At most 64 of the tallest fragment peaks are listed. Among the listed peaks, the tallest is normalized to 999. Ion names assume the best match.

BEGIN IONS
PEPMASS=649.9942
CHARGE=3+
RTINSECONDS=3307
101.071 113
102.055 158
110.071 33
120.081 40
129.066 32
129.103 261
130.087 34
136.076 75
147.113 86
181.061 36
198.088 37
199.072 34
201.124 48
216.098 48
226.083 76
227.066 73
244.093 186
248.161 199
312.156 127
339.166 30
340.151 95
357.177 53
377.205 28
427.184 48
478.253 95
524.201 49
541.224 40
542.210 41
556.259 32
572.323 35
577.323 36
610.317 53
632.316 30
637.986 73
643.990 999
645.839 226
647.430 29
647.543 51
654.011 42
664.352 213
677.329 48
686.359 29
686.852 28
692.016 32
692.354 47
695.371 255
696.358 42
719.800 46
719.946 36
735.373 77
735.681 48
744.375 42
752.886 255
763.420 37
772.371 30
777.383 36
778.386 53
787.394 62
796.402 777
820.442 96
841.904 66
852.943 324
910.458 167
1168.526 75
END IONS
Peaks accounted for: 147.11 = y1 | 248.16 = y2 | 377.21 = y3 | 478.25 = y4 | 577.32 = y5 | 664.35 = y6 | 763.42 = y7 | 820.44 = y8 | 610.32 = y11++ | 645.84 = y12++ | 695.37 = y13++ | 752.89 = y14++ | 796.40 = y15++ | 852.94 = y16++ | 910.46 = y17++ | 244.09 = b2 | 357.18 = b3 | 129.10 = y1-H2O | 130.09 = y1-NH3 | 686.36 = y13-H2O++ | 686.85 = y13-NH3++ | 744.38 = y14-NH3++ | 787.39 = y15-H2O++ | 226.08 = b2-H2O | 227.07 = b2-NH3 | 339.17 = b3-H2O | 340.15 = b3-NH3 | 427.18 = b4-NH3 | 541.22 = b5-H2O | 542.21 = b5-NH3 | 556.26 = b10-NH3++ | 1168.53 = b11-NH3 | 677.33 = b13-H2O++ | 777.38 = b15-H2O++ | 841.90 = b16-H2O++ | 101.07 = a1 | 216.10 = a2 | 643.99 = p-H2O+++ | 201.12 = internal-IS | 102.06 = E immonium
Putative peptide: QDISDVARNEGVSVTETK
Match confidence: high
Modified residues: none
Elemental formula: C79H134N24O33
Matched intensity: 83%
Bond coverage: 15 of 17
Neutral mass: 1946.961 Da
Stretches of unproven order: R8-E10

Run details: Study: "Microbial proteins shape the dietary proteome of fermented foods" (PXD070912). Proteins were proteolysed with trypsin. Mass spectrometer Orbitrap Exploris 480, fragmentation HCD.